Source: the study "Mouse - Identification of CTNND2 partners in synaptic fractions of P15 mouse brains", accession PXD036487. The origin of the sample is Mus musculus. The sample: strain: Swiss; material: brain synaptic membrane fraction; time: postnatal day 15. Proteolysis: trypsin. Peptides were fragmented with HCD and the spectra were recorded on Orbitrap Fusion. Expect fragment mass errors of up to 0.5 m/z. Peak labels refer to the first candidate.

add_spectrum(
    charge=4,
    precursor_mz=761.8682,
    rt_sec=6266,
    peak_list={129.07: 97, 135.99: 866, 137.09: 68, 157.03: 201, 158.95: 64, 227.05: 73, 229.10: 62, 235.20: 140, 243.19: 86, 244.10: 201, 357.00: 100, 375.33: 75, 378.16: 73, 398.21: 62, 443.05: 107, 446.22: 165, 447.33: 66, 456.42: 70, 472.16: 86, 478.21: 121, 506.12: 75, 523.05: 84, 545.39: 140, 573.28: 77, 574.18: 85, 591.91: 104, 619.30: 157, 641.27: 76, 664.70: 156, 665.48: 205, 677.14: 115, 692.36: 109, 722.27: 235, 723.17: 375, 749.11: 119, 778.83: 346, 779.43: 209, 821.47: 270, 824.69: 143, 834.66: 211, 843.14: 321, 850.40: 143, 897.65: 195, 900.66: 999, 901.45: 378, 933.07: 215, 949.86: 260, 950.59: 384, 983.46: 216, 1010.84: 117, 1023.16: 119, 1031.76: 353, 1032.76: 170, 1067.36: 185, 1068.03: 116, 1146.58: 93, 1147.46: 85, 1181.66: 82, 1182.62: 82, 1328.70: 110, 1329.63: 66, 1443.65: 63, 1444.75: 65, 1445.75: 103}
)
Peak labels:
ion	m/z
y4	446.22
y5	545.39
y6	692.36
y7	821.47
y10	1181.66
y11	1328.70
y12	1443.65
y12++	722.27
y13++	778.83
y14++	843.14
y15++	900.66
y17++	1031.76
y18++	1067.36
b6++	375.33
b8	983.46
b9	1146.58
b9++	574.18
y1-H2O	157.03
b2-H2O	244.10
Y immonium	135.99
y4 M+1	447.33
b9 M+1	1147.46
y11 M+1	1329.63
y12 M+1	1444.75
Best candidate: FNKEVMYAYVDQLDFCEKEFVSALR 0.99
Mods: none; Formula: C139H206N32O41S2; Precursor error: -0.7 ppm; Bonds covered: 14 of 24; Species: Mus musculus